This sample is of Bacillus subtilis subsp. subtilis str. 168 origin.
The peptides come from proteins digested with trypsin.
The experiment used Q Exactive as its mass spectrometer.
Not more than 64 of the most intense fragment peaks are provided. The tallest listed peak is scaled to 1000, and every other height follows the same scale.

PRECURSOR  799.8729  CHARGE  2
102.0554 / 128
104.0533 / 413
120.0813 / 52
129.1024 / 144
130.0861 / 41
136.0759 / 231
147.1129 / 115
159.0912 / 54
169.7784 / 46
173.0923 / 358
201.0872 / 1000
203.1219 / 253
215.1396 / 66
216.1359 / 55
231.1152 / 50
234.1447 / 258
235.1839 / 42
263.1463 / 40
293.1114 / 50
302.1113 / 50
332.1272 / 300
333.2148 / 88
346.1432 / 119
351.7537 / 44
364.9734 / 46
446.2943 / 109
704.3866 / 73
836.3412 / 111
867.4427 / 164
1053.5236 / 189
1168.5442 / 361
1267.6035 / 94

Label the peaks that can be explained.
mz,ion
102.0554,imm. E
104.0533,imm. M
129.1024,y1-H2O+
130.0861,y1-NH3+
136.0759,imm. Y
147.1129,y1+
159.0912,imm. W
173.0923,a2+
201.0872,b2+
203.1219,int. MV-CO
216.1359,y2-H2O+
231.1152,int. MV
234.1447,y2+
293.1114,int. YE
302.1113,int. DW
332.1272,b3+
333.2148,y3+
346.1432,int. MVD
446.2943,y4+
704.3866,y6+
867.4427,y7+
1053.5236,y8+
1168.5442,y9+
1267.6035,y10+

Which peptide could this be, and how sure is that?
AEMVDWYEELVSK [0.99]

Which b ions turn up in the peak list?
b2 and b3.

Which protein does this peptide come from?
Enolase (eno, P37869), residues 268 to 280.

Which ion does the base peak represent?
For m/z 201.0872, the assignment is b2+: the first 2 residues (AE), charge 1+.